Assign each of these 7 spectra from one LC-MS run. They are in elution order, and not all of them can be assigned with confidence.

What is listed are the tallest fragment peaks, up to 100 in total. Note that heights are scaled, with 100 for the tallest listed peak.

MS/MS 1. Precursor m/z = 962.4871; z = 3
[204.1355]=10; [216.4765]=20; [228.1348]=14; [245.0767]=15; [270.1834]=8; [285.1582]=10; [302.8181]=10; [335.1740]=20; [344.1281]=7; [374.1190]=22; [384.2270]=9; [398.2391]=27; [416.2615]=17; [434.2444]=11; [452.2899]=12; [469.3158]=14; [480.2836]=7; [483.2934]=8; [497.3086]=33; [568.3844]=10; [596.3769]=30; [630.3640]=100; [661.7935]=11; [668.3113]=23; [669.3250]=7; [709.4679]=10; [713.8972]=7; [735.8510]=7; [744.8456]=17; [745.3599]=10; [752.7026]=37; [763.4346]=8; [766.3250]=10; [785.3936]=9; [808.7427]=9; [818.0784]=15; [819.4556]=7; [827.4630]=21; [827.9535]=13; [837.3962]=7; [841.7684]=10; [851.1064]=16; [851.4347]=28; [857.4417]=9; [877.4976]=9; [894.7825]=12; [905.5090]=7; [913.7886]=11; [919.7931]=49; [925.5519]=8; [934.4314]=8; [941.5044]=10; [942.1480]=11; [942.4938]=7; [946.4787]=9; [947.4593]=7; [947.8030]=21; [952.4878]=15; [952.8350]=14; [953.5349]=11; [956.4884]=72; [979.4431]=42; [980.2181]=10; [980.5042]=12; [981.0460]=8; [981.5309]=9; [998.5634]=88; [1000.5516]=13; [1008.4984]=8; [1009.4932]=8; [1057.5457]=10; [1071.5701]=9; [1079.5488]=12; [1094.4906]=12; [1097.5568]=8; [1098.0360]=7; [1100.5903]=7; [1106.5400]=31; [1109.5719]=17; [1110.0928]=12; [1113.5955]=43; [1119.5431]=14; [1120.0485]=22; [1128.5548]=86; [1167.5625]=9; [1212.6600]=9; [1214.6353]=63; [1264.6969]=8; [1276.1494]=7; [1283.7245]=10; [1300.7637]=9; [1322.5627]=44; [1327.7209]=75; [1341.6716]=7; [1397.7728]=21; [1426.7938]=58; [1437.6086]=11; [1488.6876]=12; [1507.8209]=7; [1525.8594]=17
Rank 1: VTDRNITLSLVANPSHLEAADPVVMGK and a calcium ion in place of two protons (+37.947 Da), position not fixed by the fragments (confidence 40%)
Fragment annotation:
* 204.1355 = y2
* 285.1582 = VAN internal
* 335.1740 = y3
* 398.2391 = LVAN internal
* 434.2444 = y4
* 630.3640 = y6
* 735.8510 = y14-H2O(2+)
* 744.8456 = y14(2+)
* 837.3962 = y16(2+)
* 857.4417 = y24(3+)
* 956.4884 = parent-H2O(3+)
* 1000.5516 = b9
* 1119.5431 = b21-H2O(2+)
* 1120.0485 = b21-NH3(2+)
* 1128.5548 = b21(2+)
* 1276.1494 = b24(2+)
* 1283.7245 = b12
* 1341.6716 = b25(2+)
* 1397.7728 = b13
* 1488.6876 = y14

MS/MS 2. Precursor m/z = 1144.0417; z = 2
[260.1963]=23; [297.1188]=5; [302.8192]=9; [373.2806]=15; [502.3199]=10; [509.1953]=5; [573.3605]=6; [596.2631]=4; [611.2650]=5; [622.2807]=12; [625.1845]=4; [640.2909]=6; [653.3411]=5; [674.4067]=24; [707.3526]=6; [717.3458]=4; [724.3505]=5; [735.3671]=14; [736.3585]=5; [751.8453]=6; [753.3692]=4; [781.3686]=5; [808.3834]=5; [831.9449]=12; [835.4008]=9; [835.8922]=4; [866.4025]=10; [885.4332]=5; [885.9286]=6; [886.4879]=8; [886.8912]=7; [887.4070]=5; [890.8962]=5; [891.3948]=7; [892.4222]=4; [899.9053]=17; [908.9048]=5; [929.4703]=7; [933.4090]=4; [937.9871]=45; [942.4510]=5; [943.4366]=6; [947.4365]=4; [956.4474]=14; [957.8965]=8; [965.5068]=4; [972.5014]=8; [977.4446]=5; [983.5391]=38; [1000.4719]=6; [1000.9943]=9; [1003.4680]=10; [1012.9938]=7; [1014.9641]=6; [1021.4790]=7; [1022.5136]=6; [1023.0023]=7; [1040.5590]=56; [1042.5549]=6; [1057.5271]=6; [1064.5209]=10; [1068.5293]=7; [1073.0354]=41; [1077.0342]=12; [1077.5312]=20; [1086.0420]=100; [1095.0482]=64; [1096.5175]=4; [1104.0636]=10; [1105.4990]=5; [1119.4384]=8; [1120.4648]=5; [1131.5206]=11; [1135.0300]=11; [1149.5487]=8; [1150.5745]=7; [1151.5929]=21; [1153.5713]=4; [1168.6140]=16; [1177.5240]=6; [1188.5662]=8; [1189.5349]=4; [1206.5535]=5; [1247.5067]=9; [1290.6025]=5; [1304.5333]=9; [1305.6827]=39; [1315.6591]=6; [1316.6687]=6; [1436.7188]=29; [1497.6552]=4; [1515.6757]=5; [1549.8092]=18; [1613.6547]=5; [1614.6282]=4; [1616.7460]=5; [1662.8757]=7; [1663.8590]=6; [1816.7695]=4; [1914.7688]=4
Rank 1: GSTS(+79.97)PDLLMHQGPPDTAEIIK (confidence 85%); else GST(+79.97)SPDLLMHQGPPDTAEIIK (confidence 5%); else GS(+79.97)TSPDLLMHQGPPDTAEIIK (confidence 5%)
Same sequence; the site is what is uncertain.
Molecular formula: C95H156N25O36PS
Calculated monoisotopic mass: 2286.0603 Da
Intensity explained: 51%
Fragment annotation (first sequence):
* 260.1963 = y2
* 373.2806 = y3
* 502.3199 = y4
* 573.3605 = y5
* 611.2650 = PPDTAE internal
* 625.1845 = b6
* 640.2909 = b7-H3PO4
* 653.3411 = y12(2+)
* 674.4067 = y6
* 707.3526 = PDLLMH internal
* 753.3692 = b8-H3PO4
* 831.9449 = y15(2+)
* 886.4879 = y8
* 908.9048 = b18-H3PO4(2+)
* 929.4703 = y17-NH3(2+)
* 937.9871 = y17(2+)
* 957.8965 = b18(2+)
* 972.5014 = y18-H3PO4(2+)
* 983.5391 = y9
* 1021.4790 = y18(2+)
* 1023.0023 = y19-H3PO4(2+)
* 1040.5590 = y10
* 1095.0482 = parent-H3PO4(2+)
* 1119.4384 = b10
* 1135.0300 = parent-H2O(2+)
* 1149.5487 = b11-H3PO4
* 1151.5929 = y11-NH3
* 1168.6140 = y11
* 1206.5535 = b12-H3PO4
* 1247.5067 = b11
* 1304.5333 = b12
* 1305.6827 = y12
* 1436.7188 = y13
* 1515.6757 = b15-H3PO4
* 1549.8092 = y14
* 1613.6547 = b15
* 1616.7460 = b16-H3PO4
* 1662.8757 = y15
* 1914.7688 = b18

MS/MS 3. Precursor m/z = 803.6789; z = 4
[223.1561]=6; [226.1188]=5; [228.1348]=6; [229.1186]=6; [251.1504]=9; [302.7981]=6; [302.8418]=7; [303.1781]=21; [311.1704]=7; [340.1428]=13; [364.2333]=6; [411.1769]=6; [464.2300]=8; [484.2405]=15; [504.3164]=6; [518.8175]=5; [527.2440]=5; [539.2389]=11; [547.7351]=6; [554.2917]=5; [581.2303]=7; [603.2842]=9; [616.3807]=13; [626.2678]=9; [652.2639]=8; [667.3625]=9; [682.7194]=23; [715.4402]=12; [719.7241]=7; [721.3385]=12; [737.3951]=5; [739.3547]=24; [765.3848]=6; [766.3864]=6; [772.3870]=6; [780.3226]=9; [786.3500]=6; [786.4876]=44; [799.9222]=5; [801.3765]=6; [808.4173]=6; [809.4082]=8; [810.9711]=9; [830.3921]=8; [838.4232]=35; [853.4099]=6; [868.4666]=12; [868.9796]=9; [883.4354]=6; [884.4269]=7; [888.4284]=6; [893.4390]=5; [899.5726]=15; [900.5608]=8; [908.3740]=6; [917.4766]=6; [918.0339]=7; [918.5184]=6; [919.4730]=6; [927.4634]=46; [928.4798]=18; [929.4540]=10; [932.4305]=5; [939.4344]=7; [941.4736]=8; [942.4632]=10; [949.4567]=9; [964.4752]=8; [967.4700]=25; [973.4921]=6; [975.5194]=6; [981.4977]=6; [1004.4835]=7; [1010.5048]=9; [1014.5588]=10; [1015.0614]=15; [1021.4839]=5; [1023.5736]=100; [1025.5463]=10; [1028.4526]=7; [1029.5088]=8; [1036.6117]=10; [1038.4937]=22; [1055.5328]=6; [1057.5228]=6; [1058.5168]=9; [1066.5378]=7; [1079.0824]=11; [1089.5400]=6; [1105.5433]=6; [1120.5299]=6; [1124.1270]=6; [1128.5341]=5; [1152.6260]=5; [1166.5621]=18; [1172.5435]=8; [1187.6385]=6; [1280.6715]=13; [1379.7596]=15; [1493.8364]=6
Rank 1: MAHAQSLVEAQPNVDKLVEDHLAVQSLIR (confidence 99%)
Molecular formula: C139H231N41O44S
Calculated monoisotopic mass: 3210.6819 Da
Intensity explained: 54%
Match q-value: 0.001
Specificity: one end was not made by the enzyme
Fragment annotation:
* 223.1561 = HL-CO internal
* 226.1188 = QP internal
* 228.1348 = VQ internal
* 229.1186 = VE internal
* 251.1504 = HL internal
* 311.1704 = PNV internal
* 340.1428 = b3
* 411.1769 = b4
* 484.2405 = b9(2+)
* 518.8175 = y9(2+)
* 539.2389 = b5
* 554.2917 = PNVDK internal
* 616.3807 = y5
* 626.2678 = b6
* 682.7194 = y18(3+)
* 715.4402 = y6
* 721.3385 = b7-H2O
* 739.3547 = b7
* 786.4876 = y7
* 809.4082 = b22(3+)
* 810.9711 = y14(2+)
* 838.4232 = b8
* 899.5726 = y8
* 918.0339 = y16(2+)
* 949.4567 = b9-H2O
* 967.4700 = b9
* 975.5194 = b27(3+)
* 1010.5048 = a10
* 1014.5588 = y18-H2O(2+)
* 1015.0614 = y18-NH3(2+)
* 1021.4839 = b10-NH3
* 1023.5736 = y18(2+)
* 1036.6117 = y9
* 1038.4937 = b10
* 1079.0824 = y19-NH3(2+)
* 1166.5621 = b11
* 1187.6385 = y21(2+)
* 1280.6715 = y11
* 1379.7596 = y12

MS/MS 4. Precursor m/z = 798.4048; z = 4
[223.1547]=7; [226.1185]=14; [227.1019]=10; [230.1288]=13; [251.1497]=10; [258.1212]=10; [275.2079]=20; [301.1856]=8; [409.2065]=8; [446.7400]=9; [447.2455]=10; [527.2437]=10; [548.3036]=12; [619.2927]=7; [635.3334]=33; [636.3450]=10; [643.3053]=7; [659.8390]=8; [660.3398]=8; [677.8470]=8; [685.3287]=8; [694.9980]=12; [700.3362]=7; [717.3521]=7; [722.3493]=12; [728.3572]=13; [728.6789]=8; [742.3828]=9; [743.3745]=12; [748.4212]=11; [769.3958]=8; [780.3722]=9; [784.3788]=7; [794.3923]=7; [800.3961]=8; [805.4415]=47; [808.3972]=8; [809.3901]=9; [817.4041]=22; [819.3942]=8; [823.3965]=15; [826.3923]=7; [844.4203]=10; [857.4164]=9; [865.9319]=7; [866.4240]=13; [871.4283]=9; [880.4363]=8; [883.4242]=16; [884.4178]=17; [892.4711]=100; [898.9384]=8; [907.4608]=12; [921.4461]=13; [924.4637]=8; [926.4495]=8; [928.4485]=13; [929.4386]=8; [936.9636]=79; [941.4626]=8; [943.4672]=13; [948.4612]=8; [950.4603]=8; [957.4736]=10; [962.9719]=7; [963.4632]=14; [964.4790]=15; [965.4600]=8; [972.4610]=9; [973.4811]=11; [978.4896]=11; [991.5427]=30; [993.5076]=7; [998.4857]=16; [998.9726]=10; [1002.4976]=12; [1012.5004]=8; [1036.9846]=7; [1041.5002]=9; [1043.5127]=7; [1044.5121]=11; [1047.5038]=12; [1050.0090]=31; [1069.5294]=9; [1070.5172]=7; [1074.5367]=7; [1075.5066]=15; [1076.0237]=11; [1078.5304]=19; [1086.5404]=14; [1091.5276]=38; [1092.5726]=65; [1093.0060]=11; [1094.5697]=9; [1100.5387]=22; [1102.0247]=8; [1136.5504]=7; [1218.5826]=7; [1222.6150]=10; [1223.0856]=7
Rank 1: WAQSGLIVSVGPPVESINPETVSGLSTGDKK, carrying a calcium ion in place of two protons (+37.947 Da) at an undetermined site (confidence 40%)
Fragment annotation:
* 230.1288 = a2
* 258.1212 = b2
* 275.2079 = y2
* 446.7400 = y9(2+)
* 447.2455 = y9(2+) iso1
* 548.3036 = y5
* 635.3334 = y6
* 659.8390 = y13(2+)
* 660.3398 = y13(2+) iso1
* 717.3521 = y21(3+)
* 748.4212 = y7
* 805.4415 = y8
* 808.3972 = y16-NH3(2+)
* 892.4711 = y9
* 978.4896 = y29(3+)
* 991.5427 = y10
* 998.4857 = y19(2+)
* 1075.5066 = y21(2+)
* 1092.5726 = y11

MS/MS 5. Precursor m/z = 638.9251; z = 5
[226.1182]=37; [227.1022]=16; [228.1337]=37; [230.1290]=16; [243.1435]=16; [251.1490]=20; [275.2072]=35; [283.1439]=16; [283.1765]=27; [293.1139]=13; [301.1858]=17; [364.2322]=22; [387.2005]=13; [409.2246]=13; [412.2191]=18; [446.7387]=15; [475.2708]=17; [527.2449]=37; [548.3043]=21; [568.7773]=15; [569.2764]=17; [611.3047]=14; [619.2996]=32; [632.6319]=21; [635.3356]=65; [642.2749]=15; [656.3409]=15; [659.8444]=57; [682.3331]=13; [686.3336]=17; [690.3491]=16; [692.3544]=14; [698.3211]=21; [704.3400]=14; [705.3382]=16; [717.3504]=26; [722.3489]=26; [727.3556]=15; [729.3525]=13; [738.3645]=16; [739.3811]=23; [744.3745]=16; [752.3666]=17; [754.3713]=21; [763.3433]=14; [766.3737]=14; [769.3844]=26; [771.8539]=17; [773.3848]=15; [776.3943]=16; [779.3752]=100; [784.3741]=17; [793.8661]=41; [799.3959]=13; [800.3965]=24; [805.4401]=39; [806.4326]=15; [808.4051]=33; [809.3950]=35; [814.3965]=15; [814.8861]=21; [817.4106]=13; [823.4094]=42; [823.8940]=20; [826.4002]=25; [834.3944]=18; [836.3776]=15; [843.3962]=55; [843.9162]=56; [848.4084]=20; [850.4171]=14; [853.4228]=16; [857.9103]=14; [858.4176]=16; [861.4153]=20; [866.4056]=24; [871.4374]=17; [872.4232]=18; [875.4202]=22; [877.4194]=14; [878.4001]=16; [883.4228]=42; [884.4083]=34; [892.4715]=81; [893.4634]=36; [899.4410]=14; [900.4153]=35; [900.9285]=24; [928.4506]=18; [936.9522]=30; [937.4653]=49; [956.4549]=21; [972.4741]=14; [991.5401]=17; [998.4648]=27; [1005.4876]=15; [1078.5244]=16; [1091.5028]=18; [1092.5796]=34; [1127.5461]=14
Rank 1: WAQSGLIVSVGPPVESINPETVSGLSTGDKK with a calcium ion in place of two protons (+37.947 Da) (unlocalised) (confidence 40%)
Fragment annotation:
* 230.1290 = a2
* 275.2072 = y2
* 412.2191 = SINP internal
* 446.7387 = y9(2+)
* 548.3043 = y5
* 635.3356 = y6
* 659.8444 = y13(2+)
* 717.3504 = y21(3+)
* 739.3811 = b7-NH3
* 779.3752 = y23(3+)
* 805.4401 = y8
* 808.4051 = y16-NH3(2+)
* 892.4715 = y9
* 900.4153 = y17(2+)
* 991.5401 = y10
* 1092.5796 = y11

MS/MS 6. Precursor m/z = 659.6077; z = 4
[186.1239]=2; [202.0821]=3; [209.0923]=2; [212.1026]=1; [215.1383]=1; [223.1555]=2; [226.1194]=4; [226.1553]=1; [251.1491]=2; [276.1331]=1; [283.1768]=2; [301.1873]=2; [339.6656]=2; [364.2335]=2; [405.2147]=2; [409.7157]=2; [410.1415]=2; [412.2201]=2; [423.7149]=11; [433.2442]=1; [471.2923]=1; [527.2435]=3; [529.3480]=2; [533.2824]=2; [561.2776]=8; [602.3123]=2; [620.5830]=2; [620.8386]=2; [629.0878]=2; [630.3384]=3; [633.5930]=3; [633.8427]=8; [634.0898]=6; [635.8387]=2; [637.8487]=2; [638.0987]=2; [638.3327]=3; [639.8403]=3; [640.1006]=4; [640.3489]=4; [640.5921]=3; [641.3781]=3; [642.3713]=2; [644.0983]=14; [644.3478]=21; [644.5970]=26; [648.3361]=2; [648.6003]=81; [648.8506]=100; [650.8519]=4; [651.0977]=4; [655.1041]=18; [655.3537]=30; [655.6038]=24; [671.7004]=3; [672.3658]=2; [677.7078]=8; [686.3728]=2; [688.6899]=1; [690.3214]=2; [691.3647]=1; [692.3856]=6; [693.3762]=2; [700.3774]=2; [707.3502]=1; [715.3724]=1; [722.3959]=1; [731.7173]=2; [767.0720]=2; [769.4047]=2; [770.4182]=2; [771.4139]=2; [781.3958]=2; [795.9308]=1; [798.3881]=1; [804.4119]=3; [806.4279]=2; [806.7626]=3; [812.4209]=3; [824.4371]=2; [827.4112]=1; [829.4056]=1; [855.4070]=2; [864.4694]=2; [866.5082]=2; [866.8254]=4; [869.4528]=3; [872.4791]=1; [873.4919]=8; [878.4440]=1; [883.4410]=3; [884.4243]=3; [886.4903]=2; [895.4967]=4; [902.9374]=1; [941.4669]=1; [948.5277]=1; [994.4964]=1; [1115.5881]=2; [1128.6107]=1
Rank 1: unidentified

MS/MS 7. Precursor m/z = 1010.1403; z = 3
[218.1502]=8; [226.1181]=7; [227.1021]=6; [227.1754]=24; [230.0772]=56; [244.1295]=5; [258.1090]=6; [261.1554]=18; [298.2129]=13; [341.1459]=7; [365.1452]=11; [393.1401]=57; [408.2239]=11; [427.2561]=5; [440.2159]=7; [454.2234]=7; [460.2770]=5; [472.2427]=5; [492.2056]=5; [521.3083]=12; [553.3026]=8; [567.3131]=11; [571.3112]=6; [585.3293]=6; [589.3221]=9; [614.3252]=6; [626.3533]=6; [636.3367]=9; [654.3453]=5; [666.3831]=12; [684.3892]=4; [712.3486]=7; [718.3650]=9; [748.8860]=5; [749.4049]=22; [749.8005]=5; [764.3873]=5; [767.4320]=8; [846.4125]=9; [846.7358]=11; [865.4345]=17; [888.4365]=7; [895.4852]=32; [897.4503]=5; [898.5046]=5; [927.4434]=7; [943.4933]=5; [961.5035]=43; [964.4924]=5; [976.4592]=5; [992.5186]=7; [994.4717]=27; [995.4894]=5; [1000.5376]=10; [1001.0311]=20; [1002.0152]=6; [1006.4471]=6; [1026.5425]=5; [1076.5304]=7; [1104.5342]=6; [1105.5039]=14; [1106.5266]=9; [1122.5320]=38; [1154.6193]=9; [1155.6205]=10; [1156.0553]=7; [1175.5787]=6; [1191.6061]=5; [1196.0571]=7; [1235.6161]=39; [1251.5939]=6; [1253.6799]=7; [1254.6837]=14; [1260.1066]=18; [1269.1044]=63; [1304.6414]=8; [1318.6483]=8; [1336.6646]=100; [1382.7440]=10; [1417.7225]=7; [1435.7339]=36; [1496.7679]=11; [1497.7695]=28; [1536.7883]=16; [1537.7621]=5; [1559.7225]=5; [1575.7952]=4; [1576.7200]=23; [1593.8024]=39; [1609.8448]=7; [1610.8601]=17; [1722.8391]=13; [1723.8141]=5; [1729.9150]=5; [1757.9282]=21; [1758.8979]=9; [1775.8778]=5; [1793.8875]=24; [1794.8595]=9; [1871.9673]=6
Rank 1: DNYVPEVSALDQEIIEVDPDTKEMLK and a calcium ion in place of two protons (+37.947 Da), position not fixed by the fragments (confidence 40%)
Fragment annotation:
* 230.0772 = b2
* 365.1452 = a3
* 393.1401 = b3
* 492.2056 = b4
* 943.4933 = y8-H2O
* 961.5035 = y8
* 1076.5304 = y9
* 1106.5266 = y19(2+)
* 1156.0553 = y20(2+)
* 1260.1066 = y22-H2O(2+)
* 1269.1044 = y22(2+)
* 1304.6414 = y11
* 1318.6483 = y23(2+)
* 1417.7225 = y12

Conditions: Species: Mus musculus. NP40 lysis; anti-ARAF immunoprecipitation with protein-A magnetic beads; on-bead trypsin/LysC digestion; C18 StageTip desalting; nanoLC on a 50 cm C18 column; Q Exactive HF-X, data-dependent top-20 HCD, label-free. Sample details: strain: NRAS-mutated mouse melanoma cells; material: cultured melanoma cells; medium: HAM F-12 with 10% fetal bovine serum; extract: anti-ARAF immunoprecipitation, on-bead tryptic digest. The sample was digested using trypsin. Acquisition details: instrument Q Exactive HF-X, fragmentation HCD.